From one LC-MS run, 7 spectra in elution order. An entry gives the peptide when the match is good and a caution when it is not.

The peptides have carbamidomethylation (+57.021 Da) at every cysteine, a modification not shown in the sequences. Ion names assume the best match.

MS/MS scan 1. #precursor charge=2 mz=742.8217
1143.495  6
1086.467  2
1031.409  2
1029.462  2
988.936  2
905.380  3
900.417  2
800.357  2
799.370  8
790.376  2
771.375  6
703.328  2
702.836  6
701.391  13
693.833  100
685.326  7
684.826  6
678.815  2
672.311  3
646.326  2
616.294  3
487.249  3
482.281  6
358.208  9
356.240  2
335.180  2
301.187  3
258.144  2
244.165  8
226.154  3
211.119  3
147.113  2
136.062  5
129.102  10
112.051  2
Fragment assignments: 147.113 y(1) +K; 244.165 y(2) +P; 301.187 y(3) +G; 358.208 y(4) +G; 487.249 y(5) +E; 616.294 y(6) +E; 905.380 y(9) +SSD; 356.240 b(3) +ARK; 129.102 y(1)-H2O; 226.154 y(2)-H2O; 211.119 b(2)-NH3; 482.281 b(5)-H3PO4; 771.375 b(8)-H3PO4; 900.417 b(9)-H3PO4; 1029.462 b(10)-H3PO4; 1143.495 b(12)-H3PO4; 693.833 prec-H3PO4^2+
Interpretation: ARKGS[+79.9663]SSDEEGGPK
Confidence in the match: 0.95

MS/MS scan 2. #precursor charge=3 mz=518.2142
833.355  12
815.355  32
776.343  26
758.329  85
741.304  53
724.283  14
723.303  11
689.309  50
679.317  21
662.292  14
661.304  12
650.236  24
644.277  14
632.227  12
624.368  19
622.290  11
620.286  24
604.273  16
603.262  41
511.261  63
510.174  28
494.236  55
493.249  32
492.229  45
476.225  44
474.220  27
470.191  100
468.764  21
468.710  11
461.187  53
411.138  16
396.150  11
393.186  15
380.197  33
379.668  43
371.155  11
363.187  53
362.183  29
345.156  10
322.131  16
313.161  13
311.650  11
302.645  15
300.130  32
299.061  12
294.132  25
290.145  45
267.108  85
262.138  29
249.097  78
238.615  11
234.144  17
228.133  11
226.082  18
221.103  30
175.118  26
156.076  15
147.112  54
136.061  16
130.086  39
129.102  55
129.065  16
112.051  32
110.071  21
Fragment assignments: 147.112 y(1) +K; 262.138 y(2) +D; 363.187 y(3) +T; 492.229 y(4) +E; 620.286 y(5) +Q; 267.108 b(2) +EH; 494.236 b(4) +LN; 622.290 b(5) +Q; 311.650 b(5)^2+; 679.317 b(6) +G; 129.102 y(1)-H2O; 130.086 y(1)-NH3; 474.220 y(4)-H2O; 603.262 y(5)-NH3; 689.309 y(6)-H3PO4; 345.156 y(6)-H3PO4^2+; 776.343 y(7)-H3PO4; 833.355 y(8)-H3PO4; 249.097 b(2)-H2O; 362.183 b(3)-H2O; 476.225 b(4)-H2O; 238.615 b(4)-H2O^2+; 302.645 b(5)-H2O^2+; 661.304 b(6)-H2O; 662.292 b(6)-NH3; 228.133 internal LN; 300.130 internal NQG; 493.249 internal HLNQ; 110.071 Imm-H
Interpretation: EHLNQGSS[+79.9663]QETDK
Confidence in the match: 0.90
Could also be: EHLNQGS[+79.9663]SQETDK 0.10
Positional isomers that this scan does not fully resolve.

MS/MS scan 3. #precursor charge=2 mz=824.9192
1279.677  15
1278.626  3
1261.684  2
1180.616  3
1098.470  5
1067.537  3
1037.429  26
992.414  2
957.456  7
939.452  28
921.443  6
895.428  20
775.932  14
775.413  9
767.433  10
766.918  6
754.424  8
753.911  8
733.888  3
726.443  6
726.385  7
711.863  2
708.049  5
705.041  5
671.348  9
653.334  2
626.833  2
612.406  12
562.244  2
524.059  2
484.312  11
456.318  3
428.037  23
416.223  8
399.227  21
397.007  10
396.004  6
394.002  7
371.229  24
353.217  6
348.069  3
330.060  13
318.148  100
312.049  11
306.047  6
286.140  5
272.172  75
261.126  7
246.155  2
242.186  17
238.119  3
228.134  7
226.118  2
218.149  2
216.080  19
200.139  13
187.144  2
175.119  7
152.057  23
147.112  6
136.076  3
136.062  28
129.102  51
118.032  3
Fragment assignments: 175.119 y(1) +R; 272.172 y(2) +P; 1037.429 y(8); 242.186 b(2) +IK; 371.229 b(3) +E; 484.312 b(4) +L; 612.406 b(5) +K; 939.452 y(8)-H3PO4; 353.217 b(3)-H2O; 1279.677 b(11)-H3PO4; 456.318 a(4); 775.932 prec-H3PO4^2+
Interpretation: IKELKPEQETT[+79.9663]PR
Confidence in the match: 0.90
Could also be: IKELKPEQET[+79.9663]TPR 0.05
Positional isomers that this scan does not fully resolve.

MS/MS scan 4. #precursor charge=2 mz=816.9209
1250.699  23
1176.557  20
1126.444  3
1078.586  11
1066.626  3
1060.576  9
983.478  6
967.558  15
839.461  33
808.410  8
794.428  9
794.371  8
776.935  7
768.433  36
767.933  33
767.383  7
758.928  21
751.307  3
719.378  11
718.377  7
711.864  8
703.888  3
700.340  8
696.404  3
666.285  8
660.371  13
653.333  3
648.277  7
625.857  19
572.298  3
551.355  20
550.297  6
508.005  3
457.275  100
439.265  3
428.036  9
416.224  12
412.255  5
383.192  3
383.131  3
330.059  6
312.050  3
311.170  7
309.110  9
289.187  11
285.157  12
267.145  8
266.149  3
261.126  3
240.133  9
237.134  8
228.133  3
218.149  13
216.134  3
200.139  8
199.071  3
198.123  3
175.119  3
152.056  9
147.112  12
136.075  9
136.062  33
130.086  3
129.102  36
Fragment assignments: 147.112 y(1) +K; 218.149 y(2) +A; 289.187 y(3) +A; 457.275 y(5) +PA; 572.298 y(6) +D; 839.461 y(9) +PAV; 967.558 y(10) +K; 1066.626 y(11) +V; 1250.699 y(13) +PS; 625.857 y(13)^2+; 216.134 b(2) +KS; 383.131 b(3) +S[+79.9663]; 666.285 b(6) +PSV; 794.371 b(7) +K; 1176.557 b(11); 129.102 y(1)-H2O; 130.086 y(1)-NH3; 200.139 y(2)-H2O; 660.371 y(14)-H3PO4^2+; 700.340 y(14)-H2O^2+; 703.888 y(15)-H3PO4^2+; 198.123 b(2)-H2O; 285.157 b(3)-H3PO4; 648.277 b(6)-H2O; 696.404 b(7)-H3PO4; 1078.586 b(11)-H3PO4; 767.933 prec-H3PO4^2+; 808.410 prec-NH3^2+; 240.133 internal PAA; 311.170 internal PAAA; 383.192 internal PAVD; 412.255 internal PSVK; 768.433 prec-H3PO4^2+ isotope
Interpretation: KSS[+79.9663]PSVKPAVDPAAAK
Confidence in the match: 0.99

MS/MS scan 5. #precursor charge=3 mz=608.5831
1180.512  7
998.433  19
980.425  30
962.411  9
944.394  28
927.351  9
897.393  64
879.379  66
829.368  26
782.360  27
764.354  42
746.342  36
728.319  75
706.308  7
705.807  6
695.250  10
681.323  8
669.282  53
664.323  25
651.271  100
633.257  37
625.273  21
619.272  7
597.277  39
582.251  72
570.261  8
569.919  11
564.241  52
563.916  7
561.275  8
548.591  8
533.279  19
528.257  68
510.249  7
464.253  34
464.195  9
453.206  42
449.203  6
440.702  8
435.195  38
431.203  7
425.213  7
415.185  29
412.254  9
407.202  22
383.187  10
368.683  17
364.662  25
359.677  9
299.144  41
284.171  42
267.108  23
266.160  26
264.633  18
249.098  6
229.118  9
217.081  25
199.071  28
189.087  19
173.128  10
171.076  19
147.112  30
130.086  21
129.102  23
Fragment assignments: 147.112 y(1) +K; 284.171 y(2) +H; 431.203 y(3) +M[+15.9949]; 528.257 y(4) +P; 264.633 y(4)^2+; 695.250 y(5) +S[+79.9663]; 927.351 y(7) +TM; 217.081 b(2) +ES; 453.206 b(4) +VH; 582.251 b(5) +E; 669.282 b(6) +S; 782.360 b(7) +I; 897.393 b(8) +D; 449.203 b(8)^2+; 998.433 b(9) +T; 129.102 y(1)-H2O; 130.086 y(1)-NH3; 266.160 y(2)-H2O; 510.249 y(4)-H2O; 597.277 y(5)-H3PO4; 299.144 y(5)-H3PO4^2+; 728.319 y(6)-H3PO4; 364.662 y(6)-H3PO4^2+; 829.368 y(7)-H3PO4; 415.185 y(7)-H3PO4^2+; 944.394 y(8)-H3PO4; 705.807 y(12)-H3PO4^2+; 199.071 b(2)-H2O; 435.195 b(4)-H2O; 564.241 b(5)-H2O; 651.271 b(6)-H2O; 764.354 b(7)-H2O; 879.379 b(8)-H2O; 980.425 b(9)-H2O; 189.087 a(2); 425.213 a(4); 229.118 internal ID; 249.098 internal HE-H2O; 267.108 internal HE; 706.308 y(12)-H3PO4^2+ isotope
Interpretation: ESVHESIDTMS[+79.9663]PM[+15.9949]HK
Confidence in the match: 0.99

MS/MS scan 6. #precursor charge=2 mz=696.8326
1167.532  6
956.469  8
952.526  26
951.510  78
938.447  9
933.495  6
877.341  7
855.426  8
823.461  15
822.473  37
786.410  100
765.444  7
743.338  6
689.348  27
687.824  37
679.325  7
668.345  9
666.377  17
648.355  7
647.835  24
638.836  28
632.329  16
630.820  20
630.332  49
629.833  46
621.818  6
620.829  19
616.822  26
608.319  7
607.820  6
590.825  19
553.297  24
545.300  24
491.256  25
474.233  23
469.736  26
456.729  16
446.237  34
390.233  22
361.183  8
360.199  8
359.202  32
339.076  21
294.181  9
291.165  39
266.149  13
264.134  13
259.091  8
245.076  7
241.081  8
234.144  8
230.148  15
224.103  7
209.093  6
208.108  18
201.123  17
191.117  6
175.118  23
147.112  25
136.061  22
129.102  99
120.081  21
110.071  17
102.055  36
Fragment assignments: 175.118 y(1) +R; 359.202 y(3) +PS; 446.237 y(4) +S; 545.300 y(5) +V; 632.329 y(6) +S; 689.348 y(7) +G; 786.410 y(8) +P; 1167.532 y(11) +LTS[+79.9663]; 855.426 y(9)-H3PO4; 956.469 y(10)-H3PO4; 208.108 b(2)-H2O; 209.093 b(2)-NH3; 647.835 prec-H3PO4^2+; 687.824 prec-H2O^2+
Interpretation: QPLTS[+79.9663]PGSVSPSR
Confidence in the match: 0.95

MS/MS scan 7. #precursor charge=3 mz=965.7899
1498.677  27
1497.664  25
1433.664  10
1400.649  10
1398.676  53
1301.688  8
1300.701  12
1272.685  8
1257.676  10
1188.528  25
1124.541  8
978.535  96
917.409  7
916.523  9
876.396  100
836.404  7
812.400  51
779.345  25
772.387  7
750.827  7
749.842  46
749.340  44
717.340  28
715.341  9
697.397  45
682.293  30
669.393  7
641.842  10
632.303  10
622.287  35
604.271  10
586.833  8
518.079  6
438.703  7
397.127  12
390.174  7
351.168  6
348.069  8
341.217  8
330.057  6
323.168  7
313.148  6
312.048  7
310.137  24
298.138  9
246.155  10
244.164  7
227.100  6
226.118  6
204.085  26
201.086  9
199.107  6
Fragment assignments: 682.293 y(6); 779.345 y(7) +P; 390.174 y(7)^2+; 876.396 y(8) +P; 438.703 y(8)^2+; 1188.528 y(11) +PSQ; 1497.664 y(14) +PPD; 749.340 y(14)^2+; 697.397 b(7); 1398.676 b(13); 812.400 y(8)-CH4SO; 1124.541 y(11)-CH4SO; 1433.664 y(14)-CH4SO; 717.340 y(14)-CH4SO^2+; 978.535 b(10)-H3PO4; 586.833 b(12)-H3PO4^2+; 1300.701 b(13)-H3PO4; 199.107 internal PT; 226.118 internal PQ; 310.137 internal PPD; 313.148 internal PSQ; 323.168 internal PPQ; 632.303 internal PPQPPD; 749.842 y(14)^2+ isotope; 1498.677 y(14) isotope
Interpretation: RATLGPTPTT[+79.9663]PPQPPDPSQPPPGPM[+15.9949]QH
Confidence in the match: 0.70
Could also be: RATLGPTPT[+79.9663]TPPQPPDPSQPPPGPM[+15.9949]QH 0.20
Positional isomers that this scan does not fully resolve.

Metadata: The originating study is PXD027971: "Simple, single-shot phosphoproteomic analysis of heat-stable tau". The study covers Macaca mulatta and Rattus norvegicus. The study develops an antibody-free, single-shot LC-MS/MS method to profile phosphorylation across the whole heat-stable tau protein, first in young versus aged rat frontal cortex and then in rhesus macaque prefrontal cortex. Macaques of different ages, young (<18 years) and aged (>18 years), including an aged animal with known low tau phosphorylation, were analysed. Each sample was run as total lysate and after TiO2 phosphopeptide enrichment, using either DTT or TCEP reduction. Conditions of this sample: material: dorsolateral prefrontal cortex; time: 7 years of age; age group: young; extract: heat-stable fraction, TiO2 phosphopeptide enrichment. The digestion used trypsin. Data were collected on Q Exactive.